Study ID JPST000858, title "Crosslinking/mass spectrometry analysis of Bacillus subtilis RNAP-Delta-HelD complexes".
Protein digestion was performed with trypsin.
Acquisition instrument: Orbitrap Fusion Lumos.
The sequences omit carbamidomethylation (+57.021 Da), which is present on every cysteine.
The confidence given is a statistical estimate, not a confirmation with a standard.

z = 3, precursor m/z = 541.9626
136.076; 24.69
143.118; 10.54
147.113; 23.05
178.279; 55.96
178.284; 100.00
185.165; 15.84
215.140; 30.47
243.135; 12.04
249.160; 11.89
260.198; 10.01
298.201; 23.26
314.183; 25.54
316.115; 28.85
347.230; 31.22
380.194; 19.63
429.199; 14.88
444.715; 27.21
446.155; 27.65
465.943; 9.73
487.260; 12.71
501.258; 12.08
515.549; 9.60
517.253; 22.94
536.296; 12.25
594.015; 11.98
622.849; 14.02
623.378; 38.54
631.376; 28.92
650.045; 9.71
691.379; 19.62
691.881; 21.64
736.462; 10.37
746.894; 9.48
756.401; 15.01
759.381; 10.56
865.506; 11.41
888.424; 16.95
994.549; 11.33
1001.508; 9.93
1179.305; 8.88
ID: LEHHIEEIYISLK - 99%
Elemental formula: C75H118N18O22
Theoretical neutral mass: 1622.8668 Da
Error: -0.5 ppm
Bonds covered: 10 of 12
Neutral mass: 1622.866 Da
Order taken from the database: L1-E2, Y9-I10
Labelled peaks:
136.076,imm. Y
147.113,y1
215.140,a2
243.135,b2
260.198,y2
347.230,y3
380.194,b3
444.715,b7^2+
501.258,b8^2+
517.253,b4
622.849,y10^2+
623.378,y5
691.379,y11^2+
691.881,y11^2+ M+1
736.462,y6
746.894,y12-18^2+
759.381,b6
865.506,y7
888.424,b7
994.549,y8
1001.508,b8